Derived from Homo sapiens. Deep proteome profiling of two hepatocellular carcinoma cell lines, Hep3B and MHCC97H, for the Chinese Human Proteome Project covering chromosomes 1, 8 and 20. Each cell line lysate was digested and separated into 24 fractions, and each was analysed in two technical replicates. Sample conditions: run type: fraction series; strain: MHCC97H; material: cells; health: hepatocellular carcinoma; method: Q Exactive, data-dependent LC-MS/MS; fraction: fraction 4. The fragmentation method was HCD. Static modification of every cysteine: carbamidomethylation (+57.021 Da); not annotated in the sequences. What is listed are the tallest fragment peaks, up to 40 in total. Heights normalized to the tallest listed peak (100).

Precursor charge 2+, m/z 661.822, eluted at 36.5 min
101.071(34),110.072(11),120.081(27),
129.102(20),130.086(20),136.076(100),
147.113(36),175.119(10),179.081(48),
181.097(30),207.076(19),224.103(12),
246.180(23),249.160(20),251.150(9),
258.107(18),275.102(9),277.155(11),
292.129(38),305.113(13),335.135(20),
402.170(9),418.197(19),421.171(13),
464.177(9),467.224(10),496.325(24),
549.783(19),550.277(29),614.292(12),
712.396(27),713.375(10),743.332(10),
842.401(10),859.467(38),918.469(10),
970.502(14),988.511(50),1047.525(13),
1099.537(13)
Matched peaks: y1 +K = 147.11 | y2 +V = 246.18 | y4 +HL = 496.33 | y6 +TD = 712.40 | y7 +F = 859.47 | y8 +E = 988.51 | b1 +[Carbamyl]-Y = 207.08 | b2 +Q = 335.14 | b3 +E = 464.18 | y1-H2O = 129.10 | y1-NH3 = 130.09 | y8-H2O = 970.50 | y9-NH3 = 1099.54 | y9-H2O^2 = 549.78 | y9-NH3^2 = 550.28 | a1 = 179.08 | internal HL = 251.15 | internal QE = 258.11 | internal TDHL = 467.22 | Imm-Q = 101.07 | Imm-H = 110.07 | Imm-F = 120.08 | Imm-Y = 136.08
Peptide call: [Carbamyl]-YQEFTDHLVK
Match probability: 0.99
Close rivals: none found
Modifications: carbamylation on the N-terminus
Monoisotopic mass: 1321.6303 Da
Protein match: Small ribosomal subunit protein uS5 (RPS2, P15880)
Position in protein: 266-275